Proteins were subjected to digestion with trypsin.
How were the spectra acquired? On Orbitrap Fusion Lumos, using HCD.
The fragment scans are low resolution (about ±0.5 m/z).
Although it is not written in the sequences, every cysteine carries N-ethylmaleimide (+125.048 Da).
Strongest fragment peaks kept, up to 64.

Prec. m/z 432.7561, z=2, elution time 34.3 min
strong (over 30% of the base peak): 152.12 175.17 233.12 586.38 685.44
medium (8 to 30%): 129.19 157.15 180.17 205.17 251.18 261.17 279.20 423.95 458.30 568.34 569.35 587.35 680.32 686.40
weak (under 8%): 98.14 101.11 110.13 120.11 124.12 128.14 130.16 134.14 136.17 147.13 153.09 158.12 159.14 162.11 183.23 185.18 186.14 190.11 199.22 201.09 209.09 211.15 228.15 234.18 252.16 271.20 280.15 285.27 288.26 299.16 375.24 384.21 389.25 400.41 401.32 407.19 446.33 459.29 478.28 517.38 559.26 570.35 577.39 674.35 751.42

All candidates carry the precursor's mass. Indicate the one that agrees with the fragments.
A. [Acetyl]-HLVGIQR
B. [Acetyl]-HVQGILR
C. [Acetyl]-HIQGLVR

B. The b and y ions that match come to 3 for A, 11 for B and 4 for C.

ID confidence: 0.90
Fragment annotation:
110.13,immonium H
152.12,a1
157.15,y1-H2O
175.17,y1
180.17,b1
233.12,b4++
251.18,a2
261.17,b2-H2O
271.20,y2-NH3
279.20,b2
288.26,y2
389.25,b3-H2O
401.32,y3
407.19,b3
423.95,prec-H2O++
446.33,b4-H2O
458.30,y4
459.29,y4 isotope
559.26,b5-H2O
568.34,y5-H2O
569.35,y5-NH3
570.35,y5-NH3 isotope
577.39,b5
586.38,y5
587.35,y5 isotope
685.44,y6
686.40,y6 isotope